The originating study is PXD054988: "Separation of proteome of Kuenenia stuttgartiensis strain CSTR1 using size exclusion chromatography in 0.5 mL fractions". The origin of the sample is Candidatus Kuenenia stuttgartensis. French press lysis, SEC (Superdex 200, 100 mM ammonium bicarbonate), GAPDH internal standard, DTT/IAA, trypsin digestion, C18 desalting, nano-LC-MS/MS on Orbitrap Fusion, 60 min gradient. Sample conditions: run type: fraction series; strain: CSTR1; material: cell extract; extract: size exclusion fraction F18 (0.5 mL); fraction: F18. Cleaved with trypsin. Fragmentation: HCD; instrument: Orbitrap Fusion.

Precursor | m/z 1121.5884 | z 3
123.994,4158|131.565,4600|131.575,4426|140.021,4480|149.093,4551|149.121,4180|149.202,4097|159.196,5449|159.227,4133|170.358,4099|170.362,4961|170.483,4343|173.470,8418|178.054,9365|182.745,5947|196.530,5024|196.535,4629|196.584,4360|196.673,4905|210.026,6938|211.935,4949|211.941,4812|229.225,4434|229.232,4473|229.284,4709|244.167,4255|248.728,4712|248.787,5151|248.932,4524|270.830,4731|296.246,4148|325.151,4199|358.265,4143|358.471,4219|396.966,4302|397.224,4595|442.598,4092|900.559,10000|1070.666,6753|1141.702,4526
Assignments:
900.559	y8
1070.666	y10
397.224	b8-H2O 2+
1141.702	y11
244.167	y2
Best match: KIPAVAC[Carbamidomethyl]ASTGDTSAALAAYC[Carbamidomethyl]AAAGIPSIVFLPK - 60%